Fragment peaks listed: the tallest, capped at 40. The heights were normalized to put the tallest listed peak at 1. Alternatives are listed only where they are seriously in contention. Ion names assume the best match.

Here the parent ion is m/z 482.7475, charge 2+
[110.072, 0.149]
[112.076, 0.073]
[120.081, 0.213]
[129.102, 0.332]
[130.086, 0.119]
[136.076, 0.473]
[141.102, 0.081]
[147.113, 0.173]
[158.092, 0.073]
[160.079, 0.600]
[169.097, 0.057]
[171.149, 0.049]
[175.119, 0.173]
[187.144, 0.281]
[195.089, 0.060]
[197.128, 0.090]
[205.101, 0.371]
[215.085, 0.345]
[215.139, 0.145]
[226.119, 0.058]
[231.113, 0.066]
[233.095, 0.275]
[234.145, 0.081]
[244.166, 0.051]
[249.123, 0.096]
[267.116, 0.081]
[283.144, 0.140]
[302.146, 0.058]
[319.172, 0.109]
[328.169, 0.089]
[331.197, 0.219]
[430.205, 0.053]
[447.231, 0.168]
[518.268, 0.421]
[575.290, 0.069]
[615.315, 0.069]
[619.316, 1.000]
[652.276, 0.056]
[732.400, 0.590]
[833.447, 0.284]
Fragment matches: y6 619.316; y7 732.400; b5 518.268; a2 205.101; b2-18 215.085; y8 833.447; int TI-28 187.144; b2 233.095; y1 175.119; b4 447.231; int TI 215.139; y3 319.172; int TI-18 197.128; b3-18 328.169; y1-17 158.092; y3-17 302.146; y4-17 430.205
Shortlist:
1. MTITAQSGR [confident]
Modified residues: none
Chemical formula: C38H69N13O14S
Mass error: -0.3 ppm
Explained intensity: 57%
Cleavages seen: 7 of 8
Organism: Spodoptera frugiperda
Residues the ladder does not order: S7-G8

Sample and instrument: Species in the dataset: Spodoptera frugiperda and Trichoplusia ni. Conditions of this sample: strain: Sf21; material: cells; extract: tryptic peptides, high pH reversed-phase prefractionated; method: MaxQuant Andromeda peak list, HCD FTMS. Peptides were generated by digestion with trypsin. Fragment m/z values are singly charged equivalents where a charge could be assigned, and as recorded otherwise.